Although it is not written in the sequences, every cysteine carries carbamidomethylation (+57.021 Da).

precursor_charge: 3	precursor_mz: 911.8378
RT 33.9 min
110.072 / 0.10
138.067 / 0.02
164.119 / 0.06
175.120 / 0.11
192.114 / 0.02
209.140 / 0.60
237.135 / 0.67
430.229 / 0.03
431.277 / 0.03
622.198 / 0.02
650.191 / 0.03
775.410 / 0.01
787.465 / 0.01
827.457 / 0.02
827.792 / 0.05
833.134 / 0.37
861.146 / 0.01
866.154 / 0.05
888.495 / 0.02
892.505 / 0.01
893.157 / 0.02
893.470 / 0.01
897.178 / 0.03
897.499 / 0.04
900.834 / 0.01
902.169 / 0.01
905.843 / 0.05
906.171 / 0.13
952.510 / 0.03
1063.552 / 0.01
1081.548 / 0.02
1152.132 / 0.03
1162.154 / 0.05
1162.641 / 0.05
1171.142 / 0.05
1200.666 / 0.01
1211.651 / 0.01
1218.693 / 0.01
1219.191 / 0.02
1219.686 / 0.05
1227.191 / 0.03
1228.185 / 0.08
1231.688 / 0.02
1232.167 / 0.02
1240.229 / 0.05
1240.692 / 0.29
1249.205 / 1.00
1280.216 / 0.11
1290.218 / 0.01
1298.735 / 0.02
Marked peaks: y1 +R = 175.120 | y3 +QK = 431.277 | y6 +SQE = 775.410 | y21^2 = 1200.666 | y22^2 +P = 1249.205 | y22^3 = 833.134 | y23^2 +V = 1298.735 | y23^3 = 866.154 | b2 +HV = 237.135 | b14^2 = 787.465 | b21^2 = 1152.132 | b23^2 +QK = 1280.216 | y22-17^2 = 1240.692 | y23-17^2 = 1290.218 | a2 = 209.140 | precursor-18^3 = 905.843 | precursor-17^3 = 906.171 | H immonium = 110.072
Sequence: HVPSGQIMAVKRIRATVNSQEQKR (prob. 90%)
Elemental formula: C115H201N41O34S | Backbone bonds with an ion: 7 of 23 | Protein match: Dual specificity mitogen-activated protein kinase kinase 6 (MAP2K6, P52564) | Location: 72-95 | Measured neutral mass: 2732.492 Da

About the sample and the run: The sample was prepared from Homo sapiens. The enzyme used for digestion was trypsin. Dissociation method: HCD.